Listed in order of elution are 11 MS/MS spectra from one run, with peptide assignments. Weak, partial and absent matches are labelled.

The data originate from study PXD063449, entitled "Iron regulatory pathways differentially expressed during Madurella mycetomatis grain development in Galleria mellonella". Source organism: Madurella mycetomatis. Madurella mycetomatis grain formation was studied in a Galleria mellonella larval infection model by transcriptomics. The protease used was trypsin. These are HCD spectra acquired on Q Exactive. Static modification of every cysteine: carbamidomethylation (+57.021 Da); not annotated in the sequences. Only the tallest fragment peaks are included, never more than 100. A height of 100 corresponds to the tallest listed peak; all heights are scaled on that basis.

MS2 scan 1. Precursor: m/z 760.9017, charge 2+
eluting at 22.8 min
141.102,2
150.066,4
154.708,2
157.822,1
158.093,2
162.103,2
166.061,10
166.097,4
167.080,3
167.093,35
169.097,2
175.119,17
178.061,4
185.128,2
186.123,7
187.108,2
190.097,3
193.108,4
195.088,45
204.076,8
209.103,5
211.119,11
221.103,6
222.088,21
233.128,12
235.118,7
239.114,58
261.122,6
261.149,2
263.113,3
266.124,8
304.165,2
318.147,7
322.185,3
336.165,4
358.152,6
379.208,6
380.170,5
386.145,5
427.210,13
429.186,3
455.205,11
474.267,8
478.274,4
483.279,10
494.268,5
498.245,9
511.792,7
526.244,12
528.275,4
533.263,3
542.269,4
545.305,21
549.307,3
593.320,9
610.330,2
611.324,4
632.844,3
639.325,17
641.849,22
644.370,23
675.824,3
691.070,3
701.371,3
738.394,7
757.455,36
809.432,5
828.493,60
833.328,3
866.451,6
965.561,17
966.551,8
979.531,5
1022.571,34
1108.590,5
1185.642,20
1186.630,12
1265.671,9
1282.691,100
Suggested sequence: THPYGHALVAGIER (99%)
Modifications: none | Calculated monoisotopic mass: 1519.7896 Da | Bonds covered: 11 of 13 | From protein: 60S ribosomal protein L27 (MMYC01_205423, A0A175W1R3) | Taxon: Madurella mycetomatis | Order taken from the database: T1-H2, G11-I12
Peak identities: 158.09 [y1-NH3], 167.09 [internal GH-CO], 175.12 [y1], 185.13 [internal AL], 195.09 [internal GH], 209.10 [internal HA], 211.12 [a2], 221.10 [b2-H2O], 233.13 [internal PY-CO], 235.12 [internal HP], 239.11 [b2], 261.12 [internal PY], 266.12 [internal GHA], 304.17 [y2], 318.15 [internal PYG], 322.19 [internal HAL], 336.17 [b3], 358.15 [internal YGH], 379.21 [internal GHAL], 429.19 [internal YGHA], 455.21 [internal HPYG], 474.27 [y4], 483.28 [y9++], 511.79 [y10++], 526.24 [internal PYGHA], 528.28 [y5-NH3], 545.31 [y5], 593.32 [y11++], 632.84 [y12-H2O++], 639.33 [internal PYGHAL], 641.85 [y12++], 644.37 [y6], 701.37 [y13-H2O++], 757.46 [y7], 828.49 [y8], 965.56 [y9], 1022.57 [y10], 1185.64 [y11], 1265.67 [y12-NH3], 1282.69 [y12]

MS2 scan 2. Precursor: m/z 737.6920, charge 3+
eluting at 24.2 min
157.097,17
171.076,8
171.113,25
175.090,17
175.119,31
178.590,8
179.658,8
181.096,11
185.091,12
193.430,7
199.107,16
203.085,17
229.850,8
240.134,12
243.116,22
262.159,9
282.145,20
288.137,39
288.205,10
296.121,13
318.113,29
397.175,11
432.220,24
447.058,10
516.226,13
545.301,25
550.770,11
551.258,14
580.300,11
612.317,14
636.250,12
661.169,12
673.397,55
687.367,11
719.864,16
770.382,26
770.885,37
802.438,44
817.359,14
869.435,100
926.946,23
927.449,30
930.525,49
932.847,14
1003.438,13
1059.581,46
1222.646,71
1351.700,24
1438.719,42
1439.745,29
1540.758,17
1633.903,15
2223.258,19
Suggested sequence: GVMADPTTSEYEKEKLQER (99%)
Modifications: none | Calculated monoisotopic mass: 2210.0525 Da | Bonds covered: 15 of 18 | From protein: Heat shock protein 60 (MMYC01_201385, A0A175WCI9) | Taxon: Madurella mycetomatis | Order taken from the database: G1-V2, P6-T7, Q17-E18
Peak identities: 157.10 [b2], 171.11 [internal PT-CO], 175.09 [internal MA-CO], 175.12 [y1], 181.10 [internal PT-H2O], 199.11 [internal PT], 203.09 [internal MA], 288.14 [b3], 318.11 [internal MAD], 432.22 [y3], 516.23 [internal PTTSE], 545.30 [y4], 673.40 [y5], 719.86 [y11++], 770.38 [y12++], 770.89 [y12++ M+1], 802.44 [y6], 869.44 [y14++], 926.95 [y15++], 927.45 [y15++ M+1], 930.53 [y7], 1059.58 [y8], 1222.65 [y9], 1351.70 [y10], 1438.72 [y11]

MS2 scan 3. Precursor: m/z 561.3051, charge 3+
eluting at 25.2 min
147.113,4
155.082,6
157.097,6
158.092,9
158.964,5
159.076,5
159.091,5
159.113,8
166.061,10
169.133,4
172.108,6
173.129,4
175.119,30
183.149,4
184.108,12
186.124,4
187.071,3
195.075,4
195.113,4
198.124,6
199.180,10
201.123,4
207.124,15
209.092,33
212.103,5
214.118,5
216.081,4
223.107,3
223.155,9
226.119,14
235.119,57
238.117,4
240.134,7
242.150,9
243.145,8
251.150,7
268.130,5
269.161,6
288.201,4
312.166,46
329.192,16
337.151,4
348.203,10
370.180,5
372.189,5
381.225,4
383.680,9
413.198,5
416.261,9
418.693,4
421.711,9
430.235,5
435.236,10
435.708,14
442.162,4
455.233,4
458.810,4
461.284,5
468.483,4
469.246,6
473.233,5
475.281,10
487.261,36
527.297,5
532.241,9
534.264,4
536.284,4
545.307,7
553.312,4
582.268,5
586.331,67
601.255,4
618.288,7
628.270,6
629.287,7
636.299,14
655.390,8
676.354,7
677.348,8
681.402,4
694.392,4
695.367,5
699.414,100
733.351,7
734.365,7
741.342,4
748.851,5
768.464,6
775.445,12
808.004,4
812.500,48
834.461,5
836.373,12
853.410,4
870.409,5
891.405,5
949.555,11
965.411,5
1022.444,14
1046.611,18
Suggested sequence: NKETYPHIIVGTPGR (99%)
Modifications: none | Calculated monoisotopic mass: 1680.8948 Da | Bonds covered: 11 of 14 | From protein: ATP-dependent RNA helicase SUB2 (MMYC01_210249, A0A175VPT9) | Taxon: Madurella mycetomatis | Order taken from the database: N1-K2, G11-T12, P13-G14
Peak identities: 155.08 [internal PG], 157.10 [internal VG], 158.09 [y1-NH3], 159.08 [internal GT], 175.12 [y1], 207.12 [internal PH-CO], 223.16 [internal HI-CO], 226.12 [b2-NH3], 235.12 [internal PH], 243.15 [b2], 251.15 [internal HI], 312.17 [y3-NH3], 329.19 [y3], 348.20 [internal PHI], 372.19 [b3], 435.71 [b7++], 461.28 [internal PHII], 469.25 [y5-H2O], 473.23 [b4], 475.28 [y9++], 487.26 [y5], 586.33 [y6], 618.29 [b5-H2O], 636.30 [b5], 681.40 [y7-H2O], 699.41 [y7], 733.35 [b6], 812.50 [y8], 870.41 [b7], 949.56 [y9], 1046.61 [y10]

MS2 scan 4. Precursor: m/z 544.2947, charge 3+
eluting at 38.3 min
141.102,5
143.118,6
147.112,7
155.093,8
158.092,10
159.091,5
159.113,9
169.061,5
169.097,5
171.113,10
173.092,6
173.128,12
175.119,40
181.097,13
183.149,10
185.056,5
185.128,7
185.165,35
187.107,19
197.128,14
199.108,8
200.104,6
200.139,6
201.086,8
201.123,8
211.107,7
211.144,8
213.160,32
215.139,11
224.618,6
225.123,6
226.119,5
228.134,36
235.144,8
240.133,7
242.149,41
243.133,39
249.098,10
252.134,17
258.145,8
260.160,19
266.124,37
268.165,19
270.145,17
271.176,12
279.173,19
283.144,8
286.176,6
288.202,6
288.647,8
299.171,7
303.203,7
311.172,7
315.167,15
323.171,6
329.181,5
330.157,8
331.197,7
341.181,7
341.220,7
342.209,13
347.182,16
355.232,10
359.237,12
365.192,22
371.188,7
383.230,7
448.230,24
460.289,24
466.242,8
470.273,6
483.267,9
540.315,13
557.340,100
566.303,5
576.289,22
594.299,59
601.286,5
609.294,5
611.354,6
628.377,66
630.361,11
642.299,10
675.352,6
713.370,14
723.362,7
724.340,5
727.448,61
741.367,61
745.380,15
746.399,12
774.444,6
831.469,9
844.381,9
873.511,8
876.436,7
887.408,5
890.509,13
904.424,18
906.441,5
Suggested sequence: HQVTQFYVAPTALR (99%)
Modifications: none | Calculated monoisotopic mass: 1629.8627 Da | Bonds covered: 12 of 13 | From protein: Acetyl-coenzyme A synthetase (MMYC01_200730, A0A175WGR3) | Taxon: Madurella mycetomatis | Order taken from the database: H1-Q2
Peak identities: 141.10 [internal AP-CO], 143.12 [internal VA-CO], 158.09 [y1-NH3], 169.10 [internal AP], 171.11 [internal VA], 173.09 [internal TA], 173.13 [internal VT-CO], 175.12 [y1], 181.10 [internal PT-H2O], 185.13 [internal AL], 199.11 [internal PT], 200.14 [internal QV-CO], 201.12 [internal VT], 224.62 [b4-H2O++], 228.13 [internal QV], 249.10 [b2-NH3], 252.13 [internal APT-H2O], 266.12 [b2], 268.17 [internal VAP], 270.15 [internal APT], 271.18 [y2-NH3], 279.17 [y5++], 286.18 [internal TAL], 288.20 [y2], 288.65 [b5-H2O++], 311.17 [internal QVT-H2O], 329.18 [internal QVT], 341.18 [internal APTA], 347.18 [b3-H2O], 359.24 [y3], 365.19 [b3], 371.19 [b6++], 383.23 [internal PTAL], 448.23 [b4-H2O], 460.29 [y4], 466.24 [b4], 540.32 [y5-NH3], 557.34 [y5], 566.30 [a5], 576.29 [b5-H2O], 594.30 [b5], 611.35 [y6-NH3], 628.38 [y6], 713.37 [a6], 723.36 [b6-H2O], 724.34 [b6-NH3], 727.45 [y7], 741.37 [b6], 876.44 [a7], 887.41 [b7-NH3], 890.51 [y8], 904.42 [b7]

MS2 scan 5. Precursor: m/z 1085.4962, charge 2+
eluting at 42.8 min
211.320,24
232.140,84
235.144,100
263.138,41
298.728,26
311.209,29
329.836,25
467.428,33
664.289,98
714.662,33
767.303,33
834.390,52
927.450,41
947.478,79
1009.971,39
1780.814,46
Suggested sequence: YVETGGGEDESVLAVSTEDGR (90%)
Modifications: none | Calculated monoisotopic mass: 2168.9710 Da | Bonds covered: 5 of 20 | From protein: Protein MAK11 (MMYC01_203305, A0A175W8M1) | Taxon: Madurella mycetomatis | Order taken from the database: Y1-V2, E3-G7, E8-V12, A14-D19, G20-R21
Peak identities: 232.14 [y2], 235.14 [a2], 263.14 [b2], 664.29 [b7], 834.39 [y8], 947.48 [y9]

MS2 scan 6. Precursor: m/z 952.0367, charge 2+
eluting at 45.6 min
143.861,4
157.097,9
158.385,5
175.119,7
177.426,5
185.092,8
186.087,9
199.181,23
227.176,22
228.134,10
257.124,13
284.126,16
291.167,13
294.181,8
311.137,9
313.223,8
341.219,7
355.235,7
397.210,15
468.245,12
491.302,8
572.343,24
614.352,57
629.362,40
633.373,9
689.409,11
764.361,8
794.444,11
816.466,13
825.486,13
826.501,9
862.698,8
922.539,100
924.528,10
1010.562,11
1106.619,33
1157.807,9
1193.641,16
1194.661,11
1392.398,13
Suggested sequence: IIVGAGQASPSPPVGPALGSK (90%)
Modifications: none | Calculated monoisotopic mass: 1902.0575 Da | Bonds covered: 7 of 20 | From protein: Large ribosomal subunit protein uL11m (MMYC01_200914, A0A175WEU9) | Taxon: Madurella mycetomatis | Order taken from the database: V3-S9, P10-S11, P13-V14, P16-L18, G19-K21
Peak identities: 157.10 [internal VG], 185.09 [internal SP], 186.09 [internal GQ], 199.18 [a2], 227.18 [b2], 228.13 [internal VGA], 257.12 [internal AGQ], 291.17 [y3], 294.18 [internal PPV], 341.22 [internal IVGA], 572.34 [y6], 629.36 [y7], 825.49 [y9], 922.54 [y10], 1106.62 [y12]

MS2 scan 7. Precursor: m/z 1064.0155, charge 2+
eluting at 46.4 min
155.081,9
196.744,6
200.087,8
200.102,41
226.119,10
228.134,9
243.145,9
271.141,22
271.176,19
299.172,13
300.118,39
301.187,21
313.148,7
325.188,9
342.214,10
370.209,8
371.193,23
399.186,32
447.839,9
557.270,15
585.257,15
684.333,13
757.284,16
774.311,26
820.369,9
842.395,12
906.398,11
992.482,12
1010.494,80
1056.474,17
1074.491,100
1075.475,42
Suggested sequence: AGAVAPSDVWVPAGNTGM(+15.99)EPGK (90%)
Modifications: oxidation on M18 | Calculated monoisotopic mass: 2126.0103 Da | Bonds covered: 6 of 21 | From protein: 60S acidic ribosomal protein P0 (MMYC01_207371, A0A175VXJ7) | Taxon: Madurella mycetomatis | Order taken from the database: A1-A3, P6-V11, P12-A13, G14-E19, P20-K22
Peak identities: 200.10 [b3], 226.12 [internal PAG], 228.13 [internal GAV], 271.18 [a4], 299.17 [b4], 300.12 [internal PSD], 301.19 [y3], 325.19 [internal VPAG], 342.21 [a5], 370.21 [b5], 399.19 [internal PSDV], 684.33 [internal PSDVWV], 842.40 [y9-CH4SO], 906.40 [y9], 1010.49 [y11-CH4SO], 1056.47 [y11-H2O], 1074.49 [y11]

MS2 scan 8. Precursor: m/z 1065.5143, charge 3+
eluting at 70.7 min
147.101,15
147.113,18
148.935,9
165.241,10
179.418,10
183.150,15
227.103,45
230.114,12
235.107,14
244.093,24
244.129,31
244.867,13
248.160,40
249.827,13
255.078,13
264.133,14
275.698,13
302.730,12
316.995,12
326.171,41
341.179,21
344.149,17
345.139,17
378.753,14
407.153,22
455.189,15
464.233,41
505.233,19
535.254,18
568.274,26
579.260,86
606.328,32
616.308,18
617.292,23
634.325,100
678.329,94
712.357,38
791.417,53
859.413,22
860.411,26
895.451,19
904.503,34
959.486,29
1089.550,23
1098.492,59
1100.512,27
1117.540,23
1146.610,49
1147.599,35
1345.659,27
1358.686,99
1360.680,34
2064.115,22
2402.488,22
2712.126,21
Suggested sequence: KDQYVPEVSALDFTQDPDGGQLLVDSETK (99%)
Modifications: none | Calculated monoisotopic mass: 3193.5303 Da | Bonds covered: 16 of 28 | From protein: 40S ribosomal protein S17 (MMYC01_209231, A0A175VUW6) | Taxon: Madurella mycetomatis | Order taken from the database: K1-D2, Q3-Y4, P6-E7, S9-A10, L11-D12, F13-D16, P17-D18, G19-Q21, S26-E27
Peak identities: 147.11 [y1], 227.10 [b2-NH3], 230.11 [internal TQ], 244.09 [internal DQ], 244.13 [b2], 248.16 [y2], 326.17 [internal VPE], 345.14 [internal TQD], 407.15 [internal DQY], 455.19 [internal PDGGQ], 464.23 [y4], 535.25 [b4], 568.27 [internal PDGGQL], 579.26 [y5], 606.33 [a5], 616.31 [b5-H2O], 617.29 [b5-NH3], 634.33 [b5], 678.33 [y6], 791.42 [y7], 860.41 [b7], 904.50 [y8], 959.49 [b8], 1089.55 [a10], 1100.51 [b10-NH3], 1117.54 [b10], 1146.61 [y11], 1345.66 [b12], 1358.69 [y13]

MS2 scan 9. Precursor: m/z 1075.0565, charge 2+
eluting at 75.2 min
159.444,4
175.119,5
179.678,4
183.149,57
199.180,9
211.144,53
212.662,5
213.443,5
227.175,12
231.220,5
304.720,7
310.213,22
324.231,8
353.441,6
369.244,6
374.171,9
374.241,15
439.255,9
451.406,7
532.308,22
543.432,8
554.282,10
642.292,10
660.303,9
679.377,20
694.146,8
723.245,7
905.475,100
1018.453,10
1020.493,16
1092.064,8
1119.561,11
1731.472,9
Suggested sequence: LLPIVEDSYVDPEFGTGAVK (90%)
Modifications: none | Calculated monoisotopic mass: 2148.0991 Da | Bonds covered: 8 of 19 | From protein: Valine--tRNA ligase, mitochondrial (MMYC01_200826, A0A175WFP5) | Taxon: Madurella mycetomatis | Order taken from the database: I4-Y9, P12-E13, G15-T16, G17-K20
Peak identities: 183.15 [internal LP-CO], 199.18 [a2], 211.14 [internal LP], 227.18 [b2], 310.21 [internal PIV], 324.23 [b3], 374.17 [internal PEF], 374.24 [y4], 439.26 [internal PIVE], 532.31 [y6], 554.28 [internal PIVED], 679.38 [y7], 905.48 [y9], 1020.49 [y10], 1119.56 [y11]

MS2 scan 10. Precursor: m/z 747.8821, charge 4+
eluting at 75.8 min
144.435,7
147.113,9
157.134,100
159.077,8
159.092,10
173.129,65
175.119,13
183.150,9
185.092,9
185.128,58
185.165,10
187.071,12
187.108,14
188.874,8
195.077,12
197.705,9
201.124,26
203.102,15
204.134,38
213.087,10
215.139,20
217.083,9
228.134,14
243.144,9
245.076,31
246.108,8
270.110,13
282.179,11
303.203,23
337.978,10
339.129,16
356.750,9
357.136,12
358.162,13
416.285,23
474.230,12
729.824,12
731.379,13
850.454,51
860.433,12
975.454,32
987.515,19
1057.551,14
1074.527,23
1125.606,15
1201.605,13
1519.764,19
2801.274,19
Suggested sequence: ALETGSLDEVNKVLGEMKVDEAEDLVGK (90%)
Modifications: none | Calculated monoisotopic mass: 2987.5009 Da | Bonds covered: 9 of 27 | From protein: Hsp90 chaperone protein kinase-targeting subunit (MMYC01_200273, A0A175WIM6) | Taxon: Madurella mycetomatis | Order taken from the database: A1-L2, E3-V10, N11-K18, E21-D24
Peak identities: 147.11 [y1], 157.13 [a2], 185.13 [b2], 187.11 [y2-NH3], 204.13 [y2], 246.11 [internal TGS], 303.20 [y3], 358.16 [internal LDE], 416.29 [y4], 860.43 [y8], 975.45 [y9], 987.52 [y18++], 1074.53 [y10]

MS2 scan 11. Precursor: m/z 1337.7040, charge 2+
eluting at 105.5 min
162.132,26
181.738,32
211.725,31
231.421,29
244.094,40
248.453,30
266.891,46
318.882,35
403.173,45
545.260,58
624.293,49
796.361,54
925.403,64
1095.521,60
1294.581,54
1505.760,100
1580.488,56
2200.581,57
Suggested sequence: STNEILLLDVAPLSLGIETAGGMMTK (60%)
Peak identities: 244.09 [internal NE], 545.26 [b5], 624.29 [y6], 796.36 [y8], 925.40 [y9], 1095.52 [y11], 1505.76 [y15]